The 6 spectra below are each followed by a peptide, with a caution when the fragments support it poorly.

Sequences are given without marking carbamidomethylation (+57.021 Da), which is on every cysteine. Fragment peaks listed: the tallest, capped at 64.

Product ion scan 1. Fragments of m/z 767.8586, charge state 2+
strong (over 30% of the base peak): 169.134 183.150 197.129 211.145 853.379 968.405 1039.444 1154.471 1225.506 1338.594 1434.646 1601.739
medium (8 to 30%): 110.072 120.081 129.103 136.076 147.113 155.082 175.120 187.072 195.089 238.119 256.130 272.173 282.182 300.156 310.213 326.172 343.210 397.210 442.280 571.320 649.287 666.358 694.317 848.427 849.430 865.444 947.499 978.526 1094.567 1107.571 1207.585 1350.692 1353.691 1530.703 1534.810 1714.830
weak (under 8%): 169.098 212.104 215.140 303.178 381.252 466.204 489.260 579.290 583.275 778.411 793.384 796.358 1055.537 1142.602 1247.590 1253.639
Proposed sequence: VPLADADGFCWQR - very strong
Fragment assignments:
mz,ion
175.120,y1
303.178,y2
489.260,y3
649.287,y4
796.358,y5
853.379,y6
968.405,y7
1039.444,y8
1154.471,y9
1225.506,y10
1338.594,y11
197.129,b2
310.213,b3
381.252,b4
169.134,a2
183.150,PL-28 internal
187.072,AD internal
211.145,PL internal
282.182,PLA internal
300.156,LAD internal
397.210,PLAD internal
583.275,PLADAD internal
120.081,immonium F

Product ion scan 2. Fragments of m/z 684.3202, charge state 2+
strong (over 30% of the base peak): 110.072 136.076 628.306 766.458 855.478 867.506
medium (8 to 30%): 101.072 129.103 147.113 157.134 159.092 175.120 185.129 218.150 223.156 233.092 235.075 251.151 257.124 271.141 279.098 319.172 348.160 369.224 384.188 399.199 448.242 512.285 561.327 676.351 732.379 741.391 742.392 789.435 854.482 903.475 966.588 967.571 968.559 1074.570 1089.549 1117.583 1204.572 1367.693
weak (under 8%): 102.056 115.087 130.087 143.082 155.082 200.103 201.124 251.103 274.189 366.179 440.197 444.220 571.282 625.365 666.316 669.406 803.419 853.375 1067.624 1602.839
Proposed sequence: GGM(ox)AEVFAAEDVR - weak; KM(ox)ADDQAEMIAK as its M+1 isotope - very weak
More than one sequence is compatible with the scan.
Fragment assignments (best match):
mz,ion
175.120,y1
274.189,y2
571.282,y5-18
102.056,immonium E

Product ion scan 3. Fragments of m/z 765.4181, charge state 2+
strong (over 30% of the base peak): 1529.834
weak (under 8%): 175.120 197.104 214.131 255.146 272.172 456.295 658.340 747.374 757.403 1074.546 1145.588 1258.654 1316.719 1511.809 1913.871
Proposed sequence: GRPVAGVHGAGDALPR - strong
Fragment assignments:
mz,ion
175.120,y1
272.172,y2
456.295,y4
1316.719,y14
214.131,b2
1074.546,b12
1145.588,b13
1258.654,b14
255.146,y2-17
197.104,b2-17
757.403,b8-17
1529.834,parent

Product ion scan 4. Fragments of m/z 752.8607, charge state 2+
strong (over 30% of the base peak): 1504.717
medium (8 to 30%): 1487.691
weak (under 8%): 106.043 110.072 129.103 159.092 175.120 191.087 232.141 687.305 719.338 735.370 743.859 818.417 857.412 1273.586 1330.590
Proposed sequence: RTGQEDVAWTEGR - strong
Fragment assignments:
mz,ion
175.120,y1
232.141,y2
719.338,y6
818.417,y7
687.305,b6
857.412,b8
1273.586,b11
1330.590,b12
743.859,parent-18^2
1504.717,parent
159.092,immonium W

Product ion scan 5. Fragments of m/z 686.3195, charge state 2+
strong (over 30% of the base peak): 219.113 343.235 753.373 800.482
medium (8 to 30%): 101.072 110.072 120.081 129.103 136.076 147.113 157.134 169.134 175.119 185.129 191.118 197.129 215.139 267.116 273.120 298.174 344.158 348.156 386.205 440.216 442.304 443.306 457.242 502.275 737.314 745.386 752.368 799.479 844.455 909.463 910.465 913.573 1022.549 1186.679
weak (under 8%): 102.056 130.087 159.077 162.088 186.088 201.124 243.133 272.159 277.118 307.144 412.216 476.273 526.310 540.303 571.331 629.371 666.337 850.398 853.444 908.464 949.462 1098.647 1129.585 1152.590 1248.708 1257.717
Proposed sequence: YMQVLSDDLCK - strong
Fragment assignments:
mz,ion
147.113,y1
307.144,y2
737.314,y6
850.398,y7
949.462,y8
129.103,y1-18
130.087,y1-17
267.116,a2
101.072,immonium Q
136.076,immonium Y

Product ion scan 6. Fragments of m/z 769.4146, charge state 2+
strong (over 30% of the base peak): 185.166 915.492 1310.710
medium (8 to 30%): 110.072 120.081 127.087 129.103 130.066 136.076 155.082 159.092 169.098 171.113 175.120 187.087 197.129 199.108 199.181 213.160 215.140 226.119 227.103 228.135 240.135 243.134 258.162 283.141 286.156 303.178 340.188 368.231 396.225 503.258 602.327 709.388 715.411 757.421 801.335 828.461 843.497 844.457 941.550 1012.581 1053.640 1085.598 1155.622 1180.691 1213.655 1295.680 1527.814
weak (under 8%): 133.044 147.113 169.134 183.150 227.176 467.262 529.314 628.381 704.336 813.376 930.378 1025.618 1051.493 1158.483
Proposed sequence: ELDPAALAEVVASPR - strong
Fragment assignments:
mz,ion
175.120,y1
529.314,y5
628.381,y6
757.421,y7
828.461,y8
941.550,y9
1012.581,y10
1180.691,y12
1295.680,y13
243.134,b2
215.140,a2

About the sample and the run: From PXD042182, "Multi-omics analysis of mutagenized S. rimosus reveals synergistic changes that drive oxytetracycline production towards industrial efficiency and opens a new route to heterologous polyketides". The sample is from Streptomyces rimosus subsp. rimosus. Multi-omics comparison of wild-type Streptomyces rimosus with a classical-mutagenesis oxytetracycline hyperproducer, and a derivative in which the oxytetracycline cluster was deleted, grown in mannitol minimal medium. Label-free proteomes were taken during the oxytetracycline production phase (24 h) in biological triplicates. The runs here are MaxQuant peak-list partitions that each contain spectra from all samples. Protein digestion was performed with trypsin. Spectra were acquired on Q Exactive HF. The peak lists were processed by MaxQuant, which moves fragments of known charge to their 1+ m/z.